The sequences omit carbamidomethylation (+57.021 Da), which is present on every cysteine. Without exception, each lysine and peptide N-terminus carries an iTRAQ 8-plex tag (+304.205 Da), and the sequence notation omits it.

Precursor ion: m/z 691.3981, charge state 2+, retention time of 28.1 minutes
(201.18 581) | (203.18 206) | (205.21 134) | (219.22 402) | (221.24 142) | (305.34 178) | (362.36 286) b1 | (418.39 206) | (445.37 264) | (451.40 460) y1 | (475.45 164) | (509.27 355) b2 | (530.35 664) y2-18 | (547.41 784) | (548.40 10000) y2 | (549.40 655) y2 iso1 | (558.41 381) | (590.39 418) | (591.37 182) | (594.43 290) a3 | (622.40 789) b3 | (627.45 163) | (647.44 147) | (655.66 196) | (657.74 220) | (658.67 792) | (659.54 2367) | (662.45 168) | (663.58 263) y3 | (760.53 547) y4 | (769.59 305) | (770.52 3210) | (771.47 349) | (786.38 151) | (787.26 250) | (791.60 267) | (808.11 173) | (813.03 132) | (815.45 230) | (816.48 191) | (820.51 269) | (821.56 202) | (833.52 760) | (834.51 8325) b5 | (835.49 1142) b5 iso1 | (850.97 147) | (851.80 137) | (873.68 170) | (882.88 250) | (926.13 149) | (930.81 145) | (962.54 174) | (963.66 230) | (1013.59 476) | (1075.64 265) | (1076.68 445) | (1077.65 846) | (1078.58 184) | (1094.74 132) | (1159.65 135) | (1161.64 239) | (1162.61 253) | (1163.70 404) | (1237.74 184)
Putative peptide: GM(ox)LPDPK
Chance of being right: 99%
Modified residues: oxidation on M2 | Calculated monoisotopic mass: 1380.7896 Da | Error: -5.8 ppm | Share of listed intensity explained: 55% | Bond coverage: 6 of 6 | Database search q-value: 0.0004 | Neutral mass: 1380.782 Da | Order taken from the database: none

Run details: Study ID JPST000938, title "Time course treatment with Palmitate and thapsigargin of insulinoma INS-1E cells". organism=Rattus rattus. Sample conditions: material: INS-1E insulinoma cells; strain: INS-1E. enzyme=trypsin. Instrument: LTQ Orbitrap Velos; fragmentation: CID. Low-resolution MS/MS; allow 0.5 m/z on fragment masses.